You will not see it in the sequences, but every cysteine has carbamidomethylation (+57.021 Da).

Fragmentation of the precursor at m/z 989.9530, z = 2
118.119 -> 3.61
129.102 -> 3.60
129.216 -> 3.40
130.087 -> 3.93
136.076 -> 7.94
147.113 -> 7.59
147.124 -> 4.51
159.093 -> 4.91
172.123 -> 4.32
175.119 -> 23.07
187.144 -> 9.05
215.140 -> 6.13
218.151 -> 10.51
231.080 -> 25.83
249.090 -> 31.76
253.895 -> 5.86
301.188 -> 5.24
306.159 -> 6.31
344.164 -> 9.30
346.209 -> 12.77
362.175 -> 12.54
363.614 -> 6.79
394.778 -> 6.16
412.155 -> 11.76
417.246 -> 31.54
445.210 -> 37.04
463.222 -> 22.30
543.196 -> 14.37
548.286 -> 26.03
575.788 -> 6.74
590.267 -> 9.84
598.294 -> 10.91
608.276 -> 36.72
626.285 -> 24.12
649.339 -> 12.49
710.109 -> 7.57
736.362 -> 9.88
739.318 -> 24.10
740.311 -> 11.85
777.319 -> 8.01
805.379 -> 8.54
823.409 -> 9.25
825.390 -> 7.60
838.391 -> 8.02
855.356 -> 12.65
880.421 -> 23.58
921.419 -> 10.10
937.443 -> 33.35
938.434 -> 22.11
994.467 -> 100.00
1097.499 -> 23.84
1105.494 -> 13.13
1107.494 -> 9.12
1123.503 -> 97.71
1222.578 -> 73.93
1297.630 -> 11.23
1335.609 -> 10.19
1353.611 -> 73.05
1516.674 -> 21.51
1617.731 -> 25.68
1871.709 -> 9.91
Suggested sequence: TLM[Oxidation]TYMVEGGGSSTMAQAK
Est. probability: 0.99
Alternatives: -
Modifications: oxidation on M3; Monoisotopic mass: 1977.8846 Da; Explained intensity: 80%; Source protein: Uroporphyrinogen decarboxylase (UROD, P06132); Order taken from the database: T1-L2
Annotation:
m/z 994.467: y11
m/z 1123.503: y12
m/z 1222.578: y13
m/z 1353.611: y14
m/z 445.210: b4-H2O
m/z 608.276: b5-H2O
m/z 937.443: y10
m/z 249.090: internal M[Oxidation]T
m/z 417.246: y4
m/z 548.286: y5
m/z 231.080: internal M[Oxidation]T-H2O
m/z 1617.731: y16
m/z 626.285: b5
m/z 739.318: b6-H2O
m/z 880.421: y9
m/z 463.222: b4
m/z 1516.674: y15
m/z 543.196: internal M[Oxidation]TYM
m/z 1105.494: y12-H2O
m/z 346.209: y3
m/z 362.175: b3
m/z 649.339: y6
m/z 412.155: internal M[Oxidation]TY
m/z 598.294: a5
m/z 218.151: y2
m/z 1335.609: y14-H2O
m/z 736.362: y7
m/z 344.164: b3-H2O
m/z 823.409: y8
m/z 187.144: a2
m/z 805.379: y8-H2O
m/z 838.391: b7-H2O
m/z 136.076: imm. Y
m/z 147.113: y1
m/z 215.140: b2
m/z 130.087: y1-NH3
m/z 129.102: y1-H2O

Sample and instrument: Material from Homo sapiens was analysed. Spectra were acquired by HCD fragmentation.